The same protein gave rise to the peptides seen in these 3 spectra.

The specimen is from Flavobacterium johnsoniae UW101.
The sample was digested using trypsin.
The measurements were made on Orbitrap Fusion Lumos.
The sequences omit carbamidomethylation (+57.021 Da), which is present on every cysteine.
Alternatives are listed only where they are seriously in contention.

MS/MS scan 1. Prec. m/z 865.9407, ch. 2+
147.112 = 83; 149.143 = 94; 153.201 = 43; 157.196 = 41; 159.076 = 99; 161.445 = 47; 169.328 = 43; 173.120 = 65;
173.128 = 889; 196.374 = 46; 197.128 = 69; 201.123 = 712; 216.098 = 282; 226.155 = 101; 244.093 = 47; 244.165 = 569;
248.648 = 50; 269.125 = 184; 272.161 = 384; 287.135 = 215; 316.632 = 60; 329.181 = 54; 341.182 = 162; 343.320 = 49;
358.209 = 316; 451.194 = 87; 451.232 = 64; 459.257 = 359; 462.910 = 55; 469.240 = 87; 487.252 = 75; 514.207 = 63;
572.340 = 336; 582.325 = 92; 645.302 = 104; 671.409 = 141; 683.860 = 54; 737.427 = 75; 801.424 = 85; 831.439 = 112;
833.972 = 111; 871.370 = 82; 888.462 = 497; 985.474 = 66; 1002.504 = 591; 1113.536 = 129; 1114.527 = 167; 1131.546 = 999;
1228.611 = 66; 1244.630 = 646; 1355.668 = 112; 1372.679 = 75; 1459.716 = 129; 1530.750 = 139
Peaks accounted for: 147.11 = y1, 244.17 = y2, 358.21 = y3, 459.26 = y4, 572.34 = y5, 671.41 = y6, 831.44 = y7, 888.46 = y8, 1002.50 = y9, 1131.55 = y10, 1244.63 = y11, 1372.68 = y12, 1459.72 = y13, 1530.75 = y14, 201.12 = b2, 272.16 = b3, 487.25 = b5, 226.16 = y2-H2O, 985.47 = y9-NH3, 1113.54 = y10-H2O, 1114.53 = y10-NH3, 341.18 = b4-H2O, 469.24 = b5-H2O, 582.33 = b6-H2O, 1355.67 = b13-H2O, 173.13 = a2, 159.08 = int AS, 216.10 = int SQ, 244.09 = int EN, 269.13 = int ASQ-H2O, 287.14 = int ASQ, 329.18 = int SQI
Assignment: TVASQIENGCVLTNPK, near certain, 99%

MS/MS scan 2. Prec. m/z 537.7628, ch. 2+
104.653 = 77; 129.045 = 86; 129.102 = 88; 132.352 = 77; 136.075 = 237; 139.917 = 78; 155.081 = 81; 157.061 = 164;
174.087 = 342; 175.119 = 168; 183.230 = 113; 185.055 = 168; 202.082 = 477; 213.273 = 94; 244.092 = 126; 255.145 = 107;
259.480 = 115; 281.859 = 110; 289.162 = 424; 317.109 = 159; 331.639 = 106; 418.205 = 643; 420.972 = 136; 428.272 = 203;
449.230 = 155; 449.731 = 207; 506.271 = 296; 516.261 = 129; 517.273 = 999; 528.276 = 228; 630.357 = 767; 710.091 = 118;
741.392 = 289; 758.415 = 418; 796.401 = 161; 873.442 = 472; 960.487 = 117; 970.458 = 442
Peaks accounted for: 175.12 = y1, 289.16 = y2, 418.21 = y3, 517.27 = y4, 630.36 = y5, 758.42 = y6, 873.44 = y7, 202.08 = b2, 317.11 = b3, 741.39 = y6-NH3, 185.06 = b2-NH3, 174.09 = a2, 244.09 = int DQ
Assignment: NSDQLVENR, near certain, 99%

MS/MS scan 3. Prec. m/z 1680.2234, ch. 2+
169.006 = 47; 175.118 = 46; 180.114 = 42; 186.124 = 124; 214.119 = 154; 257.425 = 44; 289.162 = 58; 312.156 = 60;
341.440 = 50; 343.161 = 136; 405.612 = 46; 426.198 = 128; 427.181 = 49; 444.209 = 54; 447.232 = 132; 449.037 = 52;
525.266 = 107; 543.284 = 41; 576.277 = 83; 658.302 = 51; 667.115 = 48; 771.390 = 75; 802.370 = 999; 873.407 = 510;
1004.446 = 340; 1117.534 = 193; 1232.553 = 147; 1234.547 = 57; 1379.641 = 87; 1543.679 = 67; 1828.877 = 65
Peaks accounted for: 175.12 = y1, 289.16 = y3, 447.23 = y5, 576.28 = y6, 802.37 = y8, 873.41 = y9, 1004.45 = y10, 1117.53 = y11, 1232.55 = y12, 1379.64 = y13, 214.12 = b2, 343.16 = b3, 444.21 = b4, 543.28 = b5, 658.30 = b6, 771.39 = b7, 426.20 = b4-H2O, 427.18 = b4-NH3, 525.27 = b5-H2O, 186.12 = a2
Assignment: NVETVDICTYTQYDDYFDIMAPEESAGGR, near certain, 99%

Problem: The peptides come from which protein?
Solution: PKD domain containing protein (Fjoh_0603, A5FMD3).

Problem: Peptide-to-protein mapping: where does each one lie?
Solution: NSDQLVENR (233-241), NVETVDICTYTQYDDYFDIMAPEESAGGR (308-336), TVASQIENGCVLTNPK (412-427).

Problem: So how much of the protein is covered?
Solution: 54 of 927 residues (6%).